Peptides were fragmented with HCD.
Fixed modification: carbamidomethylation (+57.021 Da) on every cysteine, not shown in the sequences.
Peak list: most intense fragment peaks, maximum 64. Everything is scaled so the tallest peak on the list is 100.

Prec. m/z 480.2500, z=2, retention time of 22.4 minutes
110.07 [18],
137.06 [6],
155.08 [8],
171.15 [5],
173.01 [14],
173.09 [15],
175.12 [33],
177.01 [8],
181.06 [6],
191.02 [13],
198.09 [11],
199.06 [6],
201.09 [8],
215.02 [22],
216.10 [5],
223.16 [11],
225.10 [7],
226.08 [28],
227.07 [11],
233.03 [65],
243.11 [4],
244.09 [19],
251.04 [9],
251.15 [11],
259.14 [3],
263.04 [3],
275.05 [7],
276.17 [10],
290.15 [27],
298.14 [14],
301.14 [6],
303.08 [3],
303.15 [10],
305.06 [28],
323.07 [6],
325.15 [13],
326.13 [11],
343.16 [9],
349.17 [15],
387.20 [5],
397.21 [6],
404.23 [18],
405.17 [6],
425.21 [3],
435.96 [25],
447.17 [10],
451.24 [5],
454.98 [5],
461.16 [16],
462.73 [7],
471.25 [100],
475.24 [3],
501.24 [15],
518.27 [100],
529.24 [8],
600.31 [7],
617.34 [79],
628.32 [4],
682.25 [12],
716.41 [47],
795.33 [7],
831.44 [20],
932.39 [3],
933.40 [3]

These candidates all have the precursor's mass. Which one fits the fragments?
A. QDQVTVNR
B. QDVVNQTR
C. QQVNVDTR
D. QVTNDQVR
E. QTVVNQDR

B: QDVVNQTR. The matched b and y ions number 4 for A, 9 for B, 3 for C, 3 for D and 3 for E.

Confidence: 0.99
Explained peaks:
175.12,y1
216.10,a2
226.08,b2-H2O
227.07,b2-NH3
243.11,NQ internal
244.09,b2
259.14,y2-NH3
276.17,y2
325.15,b3-H2O
326.13,b3-NH3
343.16,b3
387.20,y3-NH3
404.23,y3
471.25,parent-H2O²⁺
501.24,y4-NH3
518.27,y4
600.31,y5-NH3
617.34,y5
716.41,y6
831.44,y7